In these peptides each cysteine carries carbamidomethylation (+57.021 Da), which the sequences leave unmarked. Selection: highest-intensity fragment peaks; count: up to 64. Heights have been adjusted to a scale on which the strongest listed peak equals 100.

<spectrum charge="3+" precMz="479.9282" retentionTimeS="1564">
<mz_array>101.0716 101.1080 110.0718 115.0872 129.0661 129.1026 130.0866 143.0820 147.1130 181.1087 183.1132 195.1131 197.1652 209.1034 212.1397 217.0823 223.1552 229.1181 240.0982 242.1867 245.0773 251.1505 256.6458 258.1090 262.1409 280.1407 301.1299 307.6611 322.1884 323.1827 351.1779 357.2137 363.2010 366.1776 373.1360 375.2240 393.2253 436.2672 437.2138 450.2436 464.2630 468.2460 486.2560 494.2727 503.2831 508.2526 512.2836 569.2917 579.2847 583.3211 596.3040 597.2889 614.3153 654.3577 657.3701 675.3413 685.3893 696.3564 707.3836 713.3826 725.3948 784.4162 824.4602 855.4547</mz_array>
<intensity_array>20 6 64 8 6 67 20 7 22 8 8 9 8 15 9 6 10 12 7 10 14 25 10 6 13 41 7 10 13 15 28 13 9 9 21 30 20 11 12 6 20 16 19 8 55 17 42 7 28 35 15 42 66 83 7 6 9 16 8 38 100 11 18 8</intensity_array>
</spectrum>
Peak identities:
mz,ion
147.1130,y1 +K
262.1409,y2 +D
375.2240,y3 +L
512.2836,y4 +H
256.6458,y4^2+
583.3211,y5 +A
654.3577,y6 +A
725.3948,y7 +A
363.2010,y7^2+
824.4602,y8 +V
242.1867,b2 +KL
357.2137,b3 +D
486.2560,b4 +E
614.3153,b5 +Q
307.6611,b5^2+
713.3826,b6 +V
784.4162,b7 +A
855.4547,b8 +A
129.1026,y1-H2O
130.0866,y1-NH3
494.2727,y4-H2O
707.3836,y7-H2O
468.2460,b4-H2O
596.3040,b5-H2O
597.2889,b5-NH3
696.3564,b6-NH3
101.1080,a1
685.3893,a6
115.0872,internal-AA-CO
143.0820,internal-AA
181.1087,internal-AH-CO
209.1034,internal-AH
217.0823,internal-DE-CO
223.1552,internal-HL-CO
229.1181,internal-LD
240.0982,internal-EQ-H2O
245.0773,internal-DE
251.1505,internal-HL
258.1090,internal-EQ
280.1407,internal-AAH
322.1884,internal-AHL
351.1779,internal-AAAH
366.1776,internal-HLD
373.1360,internal-DEQ
393.2253,internal-AAHL
437.2138,internal-AHLD
101.0716,Imm-Q
110.0718,Imm-H
Candidate peptides:
- KLDEQVAAAHLDK, 99%
Modified residues: none; Formula: C62H104N18O21; Matched intensity: 83%; Backbone bonds with an ion: 11 of 12; Species: Dicentrarchus labrax; Order taken from the database: K1-L2

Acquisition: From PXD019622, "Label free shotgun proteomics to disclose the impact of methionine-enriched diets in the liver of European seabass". Material from Dicentrarchus labrax was analysed. Sample conditions: material: liver; time: 85 days of feeding. Protein cleavage by trypsin. Acquisition instrument: Q Exactive.